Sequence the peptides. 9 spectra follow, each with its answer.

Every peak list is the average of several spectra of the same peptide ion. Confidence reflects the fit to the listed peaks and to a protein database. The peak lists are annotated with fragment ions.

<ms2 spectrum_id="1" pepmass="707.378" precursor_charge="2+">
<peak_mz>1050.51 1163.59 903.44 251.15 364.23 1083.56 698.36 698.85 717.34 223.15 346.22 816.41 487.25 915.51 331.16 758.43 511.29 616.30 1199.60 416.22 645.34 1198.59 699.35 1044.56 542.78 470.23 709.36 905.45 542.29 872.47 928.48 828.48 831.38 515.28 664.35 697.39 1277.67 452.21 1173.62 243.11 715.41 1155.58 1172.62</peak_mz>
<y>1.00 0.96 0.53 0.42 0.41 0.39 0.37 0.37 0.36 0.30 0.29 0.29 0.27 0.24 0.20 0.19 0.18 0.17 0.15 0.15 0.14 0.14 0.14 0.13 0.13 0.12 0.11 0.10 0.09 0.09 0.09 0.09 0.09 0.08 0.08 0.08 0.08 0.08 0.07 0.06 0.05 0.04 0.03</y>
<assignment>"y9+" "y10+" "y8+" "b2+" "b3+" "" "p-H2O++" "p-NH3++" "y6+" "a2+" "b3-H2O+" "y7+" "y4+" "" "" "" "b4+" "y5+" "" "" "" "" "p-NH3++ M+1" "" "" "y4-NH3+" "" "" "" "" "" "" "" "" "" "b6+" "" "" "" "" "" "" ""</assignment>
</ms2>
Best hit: HLLFSVTEPSQR
Match probability: 0.99
Close rivals: none found
Mods: none
Molecular formula: C63H100N18O19
Explained intensity: 67%
Bond coverage: 7 of 11
Order not fixed by the main ion series: H1-L2, P9-R12

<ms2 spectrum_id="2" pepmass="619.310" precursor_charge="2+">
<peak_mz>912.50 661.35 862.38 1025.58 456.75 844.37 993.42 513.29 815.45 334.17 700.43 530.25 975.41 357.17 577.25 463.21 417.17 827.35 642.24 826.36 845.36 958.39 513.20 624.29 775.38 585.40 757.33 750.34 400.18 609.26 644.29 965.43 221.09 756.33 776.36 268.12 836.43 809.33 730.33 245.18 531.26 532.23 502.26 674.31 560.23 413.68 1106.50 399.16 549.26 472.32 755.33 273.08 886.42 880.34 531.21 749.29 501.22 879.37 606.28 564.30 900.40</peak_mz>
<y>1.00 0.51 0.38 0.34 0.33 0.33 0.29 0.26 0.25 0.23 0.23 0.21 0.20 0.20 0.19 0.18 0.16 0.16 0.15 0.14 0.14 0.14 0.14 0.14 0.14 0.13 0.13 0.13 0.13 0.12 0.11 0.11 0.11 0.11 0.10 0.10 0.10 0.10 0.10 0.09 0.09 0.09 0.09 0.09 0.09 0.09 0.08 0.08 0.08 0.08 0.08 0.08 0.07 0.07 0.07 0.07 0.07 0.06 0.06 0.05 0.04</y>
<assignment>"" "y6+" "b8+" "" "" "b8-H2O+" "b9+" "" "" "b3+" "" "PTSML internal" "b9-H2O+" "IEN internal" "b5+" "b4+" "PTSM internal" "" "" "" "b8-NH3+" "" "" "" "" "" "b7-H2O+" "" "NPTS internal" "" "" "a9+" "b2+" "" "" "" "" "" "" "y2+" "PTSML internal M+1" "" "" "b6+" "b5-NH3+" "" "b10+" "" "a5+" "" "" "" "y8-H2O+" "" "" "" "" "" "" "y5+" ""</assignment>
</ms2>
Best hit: GYIENPTSMLL
Match probability: 0.99
Close rivals: none found
Mods: none
Molecular formula: C55H88N12O18S
Explained intensity: 43%
Bond coverage: 8 of 10
Order not fixed by the main ion series: G1-Y2, T7-S8

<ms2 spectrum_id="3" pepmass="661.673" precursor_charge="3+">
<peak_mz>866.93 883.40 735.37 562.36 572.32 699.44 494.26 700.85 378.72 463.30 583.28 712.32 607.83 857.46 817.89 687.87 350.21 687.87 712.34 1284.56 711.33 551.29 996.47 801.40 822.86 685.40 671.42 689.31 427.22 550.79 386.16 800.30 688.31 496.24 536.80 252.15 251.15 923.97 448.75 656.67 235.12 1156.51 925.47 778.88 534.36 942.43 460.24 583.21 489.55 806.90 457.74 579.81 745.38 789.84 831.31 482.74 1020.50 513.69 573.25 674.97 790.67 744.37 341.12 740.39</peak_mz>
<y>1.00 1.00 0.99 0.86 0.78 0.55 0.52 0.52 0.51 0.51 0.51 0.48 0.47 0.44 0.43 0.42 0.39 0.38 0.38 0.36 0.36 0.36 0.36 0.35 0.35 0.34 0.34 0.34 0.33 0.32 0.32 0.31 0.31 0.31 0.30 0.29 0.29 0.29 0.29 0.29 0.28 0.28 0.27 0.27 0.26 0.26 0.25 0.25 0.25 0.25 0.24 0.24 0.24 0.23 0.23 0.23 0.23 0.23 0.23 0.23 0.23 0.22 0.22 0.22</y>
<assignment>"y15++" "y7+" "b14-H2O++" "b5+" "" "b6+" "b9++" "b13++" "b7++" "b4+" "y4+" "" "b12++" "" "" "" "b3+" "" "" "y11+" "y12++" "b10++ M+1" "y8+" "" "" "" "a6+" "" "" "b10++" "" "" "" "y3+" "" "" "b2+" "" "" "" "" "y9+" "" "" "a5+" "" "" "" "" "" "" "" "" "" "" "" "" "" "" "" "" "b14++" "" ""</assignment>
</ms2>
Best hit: HIVLVHGAC[+57.0215]LGGWSW[+15.9949]FK
Match probability: 0.99
Close rivals: none found
Mods: carbamidomethylation on C9 and oxidation on W15
Molecular formula: C94H135N25O21S
Explained intensity: 47%
Bond coverage: 12 of 16
Order not fixed by the main ion series: H1-I2, W15-K17

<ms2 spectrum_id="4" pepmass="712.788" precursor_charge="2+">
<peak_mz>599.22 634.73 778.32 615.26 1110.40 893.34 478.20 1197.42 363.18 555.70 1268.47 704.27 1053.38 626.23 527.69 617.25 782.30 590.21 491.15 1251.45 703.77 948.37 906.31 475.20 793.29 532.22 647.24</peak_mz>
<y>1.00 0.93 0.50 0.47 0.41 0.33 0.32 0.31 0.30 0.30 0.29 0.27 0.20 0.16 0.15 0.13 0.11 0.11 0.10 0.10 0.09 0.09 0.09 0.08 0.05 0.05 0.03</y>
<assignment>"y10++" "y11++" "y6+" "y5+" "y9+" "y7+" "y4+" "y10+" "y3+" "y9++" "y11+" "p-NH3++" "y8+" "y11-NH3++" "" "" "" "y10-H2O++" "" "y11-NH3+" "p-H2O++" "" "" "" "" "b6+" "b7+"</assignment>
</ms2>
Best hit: GVASGC[+57.0215]DYHDGMR
Match probability: 0.99
Close rivals: none found
Mods: carbamidomethylation on C6
Molecular formula: C56H85N19O21S2
Explained intensity: 88%
Bond coverage: 9 of 12
Order not fixed by the main ion series: G1-V2, G11-R13

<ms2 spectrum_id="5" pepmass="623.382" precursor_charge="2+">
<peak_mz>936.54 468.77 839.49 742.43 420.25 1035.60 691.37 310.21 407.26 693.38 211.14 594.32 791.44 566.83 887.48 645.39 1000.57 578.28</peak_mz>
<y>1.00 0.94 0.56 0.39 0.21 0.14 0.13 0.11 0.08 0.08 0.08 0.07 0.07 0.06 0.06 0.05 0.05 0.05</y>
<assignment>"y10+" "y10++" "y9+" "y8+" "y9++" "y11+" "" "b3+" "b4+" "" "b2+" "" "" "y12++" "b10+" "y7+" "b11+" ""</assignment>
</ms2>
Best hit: IPVPPPGASALVK
Match probability: 0.99
Close rivals: none found
Mods: none
Molecular formula: C59H100N14O15
Explained intensity: 90%
Bond coverage: 8 of 12
Order not fixed by the main ion series: G7-A10, V12-K13

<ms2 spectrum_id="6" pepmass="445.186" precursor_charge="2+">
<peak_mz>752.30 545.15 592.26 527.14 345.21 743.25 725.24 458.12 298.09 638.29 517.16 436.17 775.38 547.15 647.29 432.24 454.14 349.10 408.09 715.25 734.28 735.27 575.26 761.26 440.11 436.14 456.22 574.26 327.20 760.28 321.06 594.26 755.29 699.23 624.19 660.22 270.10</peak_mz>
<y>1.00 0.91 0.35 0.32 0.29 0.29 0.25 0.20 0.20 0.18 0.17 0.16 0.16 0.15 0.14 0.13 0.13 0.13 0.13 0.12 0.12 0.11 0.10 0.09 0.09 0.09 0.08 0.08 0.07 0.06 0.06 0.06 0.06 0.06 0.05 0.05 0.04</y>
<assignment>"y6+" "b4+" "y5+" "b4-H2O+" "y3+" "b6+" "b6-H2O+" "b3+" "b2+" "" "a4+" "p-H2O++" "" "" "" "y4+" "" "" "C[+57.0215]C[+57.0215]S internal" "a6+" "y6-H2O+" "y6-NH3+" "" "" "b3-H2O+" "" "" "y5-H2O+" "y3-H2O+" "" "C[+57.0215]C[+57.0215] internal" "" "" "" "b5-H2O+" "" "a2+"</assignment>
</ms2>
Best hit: HC[+57.0215]C[+57.0215]SPTK
Match probability: 0.99
Close rivals: none found
Mods: carbamidomethylation on C2 and carbamidomethylation on C3
Molecular formula: C34H56N12O12S2
Explained intensity: 77%
Bond coverage: 5 of 6
Order not fixed by the main ion series: P5-T6

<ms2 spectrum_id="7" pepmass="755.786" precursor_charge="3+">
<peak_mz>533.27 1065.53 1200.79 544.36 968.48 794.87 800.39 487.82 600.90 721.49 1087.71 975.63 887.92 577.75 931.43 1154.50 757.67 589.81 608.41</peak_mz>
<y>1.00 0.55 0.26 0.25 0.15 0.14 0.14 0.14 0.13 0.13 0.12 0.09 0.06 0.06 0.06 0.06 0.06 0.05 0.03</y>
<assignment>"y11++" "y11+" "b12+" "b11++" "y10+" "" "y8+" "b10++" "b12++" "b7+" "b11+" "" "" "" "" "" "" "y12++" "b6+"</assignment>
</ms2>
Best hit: ILGKPVIPVGLLPPAPAGGNTQR
Match probability: 0.90
Close rivals: none found
Mods: none
Molecular formula: C104H177N29O27
Explained intensity: 85%
Bond coverage: 7 of 22
Order not fixed by the main ion series: I1-V6, P8-G10, P14-A15, P16-R23

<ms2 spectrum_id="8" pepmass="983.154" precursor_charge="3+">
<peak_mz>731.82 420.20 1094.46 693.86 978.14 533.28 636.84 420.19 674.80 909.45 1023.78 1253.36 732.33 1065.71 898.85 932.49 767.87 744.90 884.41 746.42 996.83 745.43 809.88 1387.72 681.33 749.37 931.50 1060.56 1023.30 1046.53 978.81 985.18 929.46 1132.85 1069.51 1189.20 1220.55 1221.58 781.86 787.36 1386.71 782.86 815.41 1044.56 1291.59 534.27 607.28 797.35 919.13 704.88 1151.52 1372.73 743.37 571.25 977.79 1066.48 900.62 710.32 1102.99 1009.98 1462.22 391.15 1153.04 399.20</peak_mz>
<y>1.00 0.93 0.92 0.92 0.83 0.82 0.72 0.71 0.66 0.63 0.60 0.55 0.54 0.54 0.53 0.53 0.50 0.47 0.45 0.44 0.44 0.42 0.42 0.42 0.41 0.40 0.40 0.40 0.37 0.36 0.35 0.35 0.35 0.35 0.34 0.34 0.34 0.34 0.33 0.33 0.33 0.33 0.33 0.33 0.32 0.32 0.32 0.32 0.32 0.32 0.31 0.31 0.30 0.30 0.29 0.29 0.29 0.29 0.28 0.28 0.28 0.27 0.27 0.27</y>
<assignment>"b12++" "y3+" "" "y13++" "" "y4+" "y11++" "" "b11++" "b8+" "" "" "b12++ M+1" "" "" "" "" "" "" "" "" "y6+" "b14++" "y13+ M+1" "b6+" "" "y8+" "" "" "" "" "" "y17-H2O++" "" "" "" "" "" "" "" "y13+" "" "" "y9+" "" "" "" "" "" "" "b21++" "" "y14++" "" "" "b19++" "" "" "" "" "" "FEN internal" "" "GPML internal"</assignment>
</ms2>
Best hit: HFPEGIDIYFENVGGPMLDAVLLNMR
Match probability: 0.99
Close rivals: none found
Mods: none
Molecular formula: C134H203N33O38S2
Explained intensity: 38%
Bond coverage: 14 of 25
Order not fixed by the main ion series: H1-I6, D7-I8, Y9-E11, P16-M17, N24-R26

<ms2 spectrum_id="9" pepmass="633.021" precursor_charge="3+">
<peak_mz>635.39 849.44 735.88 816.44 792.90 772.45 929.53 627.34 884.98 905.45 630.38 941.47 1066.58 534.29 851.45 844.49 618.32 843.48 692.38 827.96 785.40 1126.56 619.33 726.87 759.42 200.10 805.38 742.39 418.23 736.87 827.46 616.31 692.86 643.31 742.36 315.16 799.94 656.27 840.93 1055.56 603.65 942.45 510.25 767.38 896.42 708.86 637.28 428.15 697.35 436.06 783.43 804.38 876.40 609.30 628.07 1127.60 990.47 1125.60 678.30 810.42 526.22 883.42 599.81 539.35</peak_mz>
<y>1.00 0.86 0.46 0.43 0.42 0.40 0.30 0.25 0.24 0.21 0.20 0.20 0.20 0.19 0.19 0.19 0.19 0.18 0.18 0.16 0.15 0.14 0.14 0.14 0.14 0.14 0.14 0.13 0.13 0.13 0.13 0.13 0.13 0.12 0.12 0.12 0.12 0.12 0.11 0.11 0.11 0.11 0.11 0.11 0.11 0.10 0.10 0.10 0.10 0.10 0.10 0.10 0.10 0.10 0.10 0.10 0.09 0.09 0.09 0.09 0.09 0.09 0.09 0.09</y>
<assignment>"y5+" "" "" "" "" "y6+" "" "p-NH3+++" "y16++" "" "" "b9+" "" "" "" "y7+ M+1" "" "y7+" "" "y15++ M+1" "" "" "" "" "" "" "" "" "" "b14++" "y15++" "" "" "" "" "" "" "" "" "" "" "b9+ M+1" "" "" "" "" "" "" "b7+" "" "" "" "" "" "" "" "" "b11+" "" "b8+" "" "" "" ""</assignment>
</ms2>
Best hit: KDGPGELLMLAHPLHLR
Match probability: 0.99
Close rivals: none found
Mods: none
Molecular formula: C85H141N25O22S
Explained intensity: 29%
Bond coverage: 9 of 16
Order not fixed by the main ion series: G3-L7, P13-L14, H15-R17

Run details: The sample under study is from Zea mays. For these spectra the fragmentation method was CID.